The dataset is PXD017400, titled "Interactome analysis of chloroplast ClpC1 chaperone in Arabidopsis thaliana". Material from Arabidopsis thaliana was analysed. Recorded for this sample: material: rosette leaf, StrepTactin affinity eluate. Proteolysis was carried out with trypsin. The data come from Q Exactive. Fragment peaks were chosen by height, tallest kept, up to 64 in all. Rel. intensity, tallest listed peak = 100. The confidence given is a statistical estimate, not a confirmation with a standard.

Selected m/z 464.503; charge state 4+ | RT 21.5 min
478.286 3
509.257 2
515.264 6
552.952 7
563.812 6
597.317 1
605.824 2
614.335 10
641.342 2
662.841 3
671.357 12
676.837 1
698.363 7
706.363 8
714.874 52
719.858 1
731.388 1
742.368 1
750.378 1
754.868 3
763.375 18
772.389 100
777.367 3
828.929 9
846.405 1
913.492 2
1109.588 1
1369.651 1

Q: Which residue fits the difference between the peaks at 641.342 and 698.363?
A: The separation is 57.021, consistent with glycine (G) at residue mass 57.021.

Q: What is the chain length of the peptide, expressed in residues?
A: Length: 17 residues.

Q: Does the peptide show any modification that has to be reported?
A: None to report.

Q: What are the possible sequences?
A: VVIDSNTGRSKGYGFVR
Assignment confidence: 99%

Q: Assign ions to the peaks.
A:
mz,ion
552.952,y15(3+)
563.812,y10(2+)
605.824,y11-NH3(2+)
614.335,y11(2+)
641.342,y5
662.841,y12-NH3(2+)
671.357,y12(2+)
698.363,y6
706.363,y13-NH3(2+)
714.874,y13(2+)
763.375,y14-H2O(2+)
772.389,y14(2+)
828.929,y15(2+)
913.492,y8
1109.588,y10-NH3

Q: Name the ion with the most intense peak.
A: The peak at m/z 772.389 comes from y14(2+), that is, the last 14 residues (DSNTGRSKGYGFVR), charge 2+.

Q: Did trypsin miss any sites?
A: Missed sites: 2, after R9 and K11.

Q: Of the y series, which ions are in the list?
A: y5, y6, y8, y10, y11, y12, y13, y14 and y15.

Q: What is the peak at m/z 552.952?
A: At m/z 552.952 the ion is y15(3+), which denotes the last 15 residues (IDSNTGRSKGYGFVR), charge 3+.